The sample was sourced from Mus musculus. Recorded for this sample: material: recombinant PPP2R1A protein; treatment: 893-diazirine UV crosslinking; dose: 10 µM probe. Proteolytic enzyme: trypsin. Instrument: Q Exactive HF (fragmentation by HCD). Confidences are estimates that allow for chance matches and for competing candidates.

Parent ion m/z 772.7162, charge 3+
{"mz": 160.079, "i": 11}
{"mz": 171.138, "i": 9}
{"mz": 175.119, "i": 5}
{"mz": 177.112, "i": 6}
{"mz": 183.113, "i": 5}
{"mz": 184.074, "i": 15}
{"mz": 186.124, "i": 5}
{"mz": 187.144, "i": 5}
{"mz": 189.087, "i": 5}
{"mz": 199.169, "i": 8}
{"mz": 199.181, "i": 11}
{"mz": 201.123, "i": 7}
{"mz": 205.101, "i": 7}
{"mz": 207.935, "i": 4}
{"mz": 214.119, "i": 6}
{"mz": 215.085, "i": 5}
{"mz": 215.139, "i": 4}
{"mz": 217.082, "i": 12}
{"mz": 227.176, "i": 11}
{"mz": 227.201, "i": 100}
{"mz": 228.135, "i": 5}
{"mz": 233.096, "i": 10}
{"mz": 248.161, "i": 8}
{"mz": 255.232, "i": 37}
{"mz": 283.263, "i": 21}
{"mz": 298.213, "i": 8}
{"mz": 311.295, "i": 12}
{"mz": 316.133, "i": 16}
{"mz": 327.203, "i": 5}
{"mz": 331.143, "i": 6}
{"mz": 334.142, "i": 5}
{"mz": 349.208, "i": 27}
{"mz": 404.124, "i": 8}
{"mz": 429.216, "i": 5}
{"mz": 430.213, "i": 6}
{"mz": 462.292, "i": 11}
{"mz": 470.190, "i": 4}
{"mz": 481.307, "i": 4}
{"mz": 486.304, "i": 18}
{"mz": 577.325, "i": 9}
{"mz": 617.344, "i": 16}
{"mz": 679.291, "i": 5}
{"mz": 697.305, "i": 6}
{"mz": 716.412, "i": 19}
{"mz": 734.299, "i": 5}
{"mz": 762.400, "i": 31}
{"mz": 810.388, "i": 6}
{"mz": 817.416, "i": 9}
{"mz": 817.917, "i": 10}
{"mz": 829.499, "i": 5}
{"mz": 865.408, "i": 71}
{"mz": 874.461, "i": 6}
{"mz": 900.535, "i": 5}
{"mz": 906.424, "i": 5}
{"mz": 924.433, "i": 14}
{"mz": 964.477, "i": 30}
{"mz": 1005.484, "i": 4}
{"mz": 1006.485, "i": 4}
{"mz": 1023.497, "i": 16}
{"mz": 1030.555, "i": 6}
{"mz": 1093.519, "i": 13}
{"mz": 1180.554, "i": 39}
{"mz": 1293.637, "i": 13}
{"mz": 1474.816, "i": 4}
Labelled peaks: LS-H2O internal at 183.11 | NV-CO internal at 186.12 | TL-CO internal at 187.14 | SE-CO internal at 189.09 | LS internal at 201.12 | a2+ at 205.10 | NV internal at 214.12 | b2-H2O+ at 215.09 | TL internal at 215.14 | SE internal at 217.08 | IN internal at 228.14 | b2+ at 233.10 | y2+ at 248.16 | b3-H2O+ at 316.13 | INV internal at 327.20 | CIN internal at 331.14 | b3+ at 334.14 | y3+ at 349.21 | CGQD internal at 404.12 | b4-H2O+ at 429.22 | CINV internal at 430.21 | y4+ at 462.29 | y5+ at 577.33 | b6-H2O+ at 679.29 | b6+ at 697.31 | y7+ at 762.40 | b7+ at 810.39 | y8+ at 865.41 | b8-H2O+ at 906.42 | b8+ at 924.43 | y9+ at 964.48 | b9-H2O+ at 1005.48 | b9-H2O+ M+1 at 1006.49 | b9+ at 1023.50 | y10+ at 1093.52 | y11+ at 1180.55 | y12+ at 1293.64
Shortlist:
1) MTTLFCINVLSEVCGQDITTK [confident]
PTMs: none; Chemical formula: C99H166N24O33S3; Calculated monoisotopic mass: 2315.1211 Da; Explained intensity: 54%; Cleavages seen: 15 of 20; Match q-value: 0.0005; Protein match: Serine/threonine-protein phosphatase 2A 65 kDa regulatory subunit A alpha isoform (Ppp2r1a, Q76MZ3); Residues: 499-519; Protein's organism: Mus musculus; Residues the ladder does not order: M1-T2, L4-C6, G15-Q16, T20-K21